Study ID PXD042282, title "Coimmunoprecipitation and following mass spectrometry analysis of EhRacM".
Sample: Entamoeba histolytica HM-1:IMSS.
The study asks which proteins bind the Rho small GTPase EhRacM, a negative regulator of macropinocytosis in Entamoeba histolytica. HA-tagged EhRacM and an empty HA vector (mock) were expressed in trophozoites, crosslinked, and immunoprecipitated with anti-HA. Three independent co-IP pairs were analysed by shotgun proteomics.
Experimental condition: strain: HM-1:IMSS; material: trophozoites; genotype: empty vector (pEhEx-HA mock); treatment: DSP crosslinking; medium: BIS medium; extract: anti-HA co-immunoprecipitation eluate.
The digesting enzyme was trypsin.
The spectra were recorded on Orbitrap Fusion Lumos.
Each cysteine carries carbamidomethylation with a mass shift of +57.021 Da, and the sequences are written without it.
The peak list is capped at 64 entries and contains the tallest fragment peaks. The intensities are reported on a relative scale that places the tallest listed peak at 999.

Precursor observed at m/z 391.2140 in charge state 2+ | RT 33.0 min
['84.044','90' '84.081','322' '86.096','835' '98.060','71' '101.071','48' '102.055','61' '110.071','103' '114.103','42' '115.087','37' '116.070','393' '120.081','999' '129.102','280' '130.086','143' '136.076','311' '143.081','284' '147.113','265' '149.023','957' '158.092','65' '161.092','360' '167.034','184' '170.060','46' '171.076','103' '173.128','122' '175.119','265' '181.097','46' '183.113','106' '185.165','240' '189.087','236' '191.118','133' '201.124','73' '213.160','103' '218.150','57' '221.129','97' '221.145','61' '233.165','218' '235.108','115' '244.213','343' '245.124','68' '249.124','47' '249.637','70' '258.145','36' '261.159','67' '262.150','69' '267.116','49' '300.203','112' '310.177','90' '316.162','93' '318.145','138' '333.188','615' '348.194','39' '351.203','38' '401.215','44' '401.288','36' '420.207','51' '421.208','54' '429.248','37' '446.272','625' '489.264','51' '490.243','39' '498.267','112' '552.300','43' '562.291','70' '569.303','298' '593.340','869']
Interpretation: STFIASR - 0.99
Theoretical neutral mass: 780.4130 Da; Mass error: +0.6 ppm; Matched intensity: 48%; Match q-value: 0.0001; Protein: Proteasome assembly chaperone 2 (EHI_040290, C4M2F8); Measured neutral mass: 780.413 Da; Order not fixed by the main ion series: S1-T2
Fragment ions:
y1 175.119
y2 262.150
y3 333.188
y4 446.272
y5 593.340
b2 189.087
y1-NH3 158.092
y2-NH3 245.124
y3-NH3 316.162
y4-NH3 429.248
b2-H2O 171.076
b3-H2O 318.145
a2 161.092
int(TF-CO) 221.129
int(FI-CO) 233.165
int(TF) 249.124
int(FI) 261.159
imm(L/I) 86.096
imm(F) 120.081